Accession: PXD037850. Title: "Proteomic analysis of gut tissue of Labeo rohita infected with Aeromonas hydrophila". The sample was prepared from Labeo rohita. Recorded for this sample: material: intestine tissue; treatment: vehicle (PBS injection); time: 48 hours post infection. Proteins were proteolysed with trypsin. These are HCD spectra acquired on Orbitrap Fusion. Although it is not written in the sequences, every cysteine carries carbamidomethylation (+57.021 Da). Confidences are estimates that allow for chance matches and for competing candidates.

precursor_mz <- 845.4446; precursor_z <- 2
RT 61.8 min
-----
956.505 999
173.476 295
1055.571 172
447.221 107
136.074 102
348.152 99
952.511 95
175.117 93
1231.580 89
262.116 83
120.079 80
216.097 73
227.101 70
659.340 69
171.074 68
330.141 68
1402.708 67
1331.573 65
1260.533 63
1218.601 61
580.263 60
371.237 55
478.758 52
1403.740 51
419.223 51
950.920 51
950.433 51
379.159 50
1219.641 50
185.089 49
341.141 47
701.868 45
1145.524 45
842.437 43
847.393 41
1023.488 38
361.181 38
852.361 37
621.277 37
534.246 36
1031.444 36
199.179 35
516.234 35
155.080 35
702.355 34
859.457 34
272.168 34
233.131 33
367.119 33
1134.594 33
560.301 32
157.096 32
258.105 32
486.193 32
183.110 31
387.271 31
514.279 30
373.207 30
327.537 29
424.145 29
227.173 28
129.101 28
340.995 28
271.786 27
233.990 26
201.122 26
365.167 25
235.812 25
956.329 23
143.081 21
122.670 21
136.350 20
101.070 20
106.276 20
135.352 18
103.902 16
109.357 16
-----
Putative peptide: ISSPSYVPTQQDVLR
Match confidence: confident, 99%
Formula: C74H120N20O25
Calculated mass: 1688.8733 Da
Matched intensity: 42%
Neutral mass: 1688.875 Da
Order not fixed by the main ion series: I1-S2, P4-Y6, T9-D12
Annotation:
- 175.12: y(1) +R
- 387.27: y(3) +VL
- 859.46: y(7)
- 956.51: y(8) +P
- 478.76: y(8)^2
- 1055.57: y(9) +V
- 701.87: y(12)^2 +PSY
- 201.12: b(2) +IS
- 1402.71: b(13)
- 842.44: y(7)-NH3
- 183.11: b(2)-H2O
- 330.14: PSY-H2O internal
- 348.15: PSY internal
- 447.22: PSYV internal
- 101.07: imm Q
- 136.07: imm Y